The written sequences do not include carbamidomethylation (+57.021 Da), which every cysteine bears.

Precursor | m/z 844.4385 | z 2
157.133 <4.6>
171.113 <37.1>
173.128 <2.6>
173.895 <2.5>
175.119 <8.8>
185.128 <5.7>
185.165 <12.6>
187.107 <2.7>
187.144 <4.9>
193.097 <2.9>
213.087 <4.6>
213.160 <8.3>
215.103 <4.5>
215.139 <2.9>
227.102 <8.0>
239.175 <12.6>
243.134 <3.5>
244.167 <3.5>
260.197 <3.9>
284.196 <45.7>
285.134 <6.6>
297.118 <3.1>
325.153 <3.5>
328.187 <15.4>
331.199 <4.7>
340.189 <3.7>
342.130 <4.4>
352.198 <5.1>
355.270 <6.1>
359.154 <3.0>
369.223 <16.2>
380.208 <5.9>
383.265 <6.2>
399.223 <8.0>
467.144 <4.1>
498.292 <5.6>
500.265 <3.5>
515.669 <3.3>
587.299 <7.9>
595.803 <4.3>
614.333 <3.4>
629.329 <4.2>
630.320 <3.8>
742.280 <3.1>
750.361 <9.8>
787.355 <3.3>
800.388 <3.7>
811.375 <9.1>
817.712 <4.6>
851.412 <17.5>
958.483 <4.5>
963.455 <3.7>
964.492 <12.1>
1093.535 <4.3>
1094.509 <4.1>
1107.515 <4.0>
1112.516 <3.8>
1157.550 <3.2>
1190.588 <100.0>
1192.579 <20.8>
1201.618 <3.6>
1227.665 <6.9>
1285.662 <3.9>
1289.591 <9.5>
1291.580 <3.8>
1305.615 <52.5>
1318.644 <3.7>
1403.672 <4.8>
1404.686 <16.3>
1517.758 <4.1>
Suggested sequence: VALVDPELTYSMPPR [0.99]
Mods: none
Molecular formula: C76H122N18O23S
Monoisotopic mass: 1686.8651 Da
Matched intensity: 72%
Taxon: Aquifex aeolicus
Residues whose order the peaks leave open: V1-A2
Assigned peaks: 175.119: y1 | 369.223: y3 | 500.265: y4 | 587.299: y5 | 750.361: y6 | 851.412: y7 | 964.492: y8 | 1093.535: y9 | 1190.588: y10 | 595.803: y10++ | 1305.615: y11 | 1404.686: y12 | 1517.758: y13 | 171.113: b2 | 284.196: b3 | 383.265: b4 | 498.292: b5 | 352.198: y3-NH3 | 355.270: a4 | 157.133: internal-AL-CO | 185.128: internal-AL | 185.165: internal-LV-CO | 187.107: internal-VD-CO | 187.144: internal-LT-CO | 213.087: internal-DP | 213.160: internal-LV | 215.103: internal-VD | 215.139: internal-LT | 227.102: internal-PE | 243.134: internal-EL | 328.187: internal-LVD | 340.189: internal-PEL | 342.130: internal-DPE | 399.223: internal-ALVD

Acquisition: Sampled organism(s): Aquifex aeolicus. Experimental condition: strain: VF5; material: cells; medium: SME mineral medium with thiosulfate under H2/CO2; time: late exponential phase; extract: total protein extract (5% SDS), S-Trap digestion. Digestion of the proteins employed trypsin. The spectra come from Q Exactive, and fragmentation was by HCD.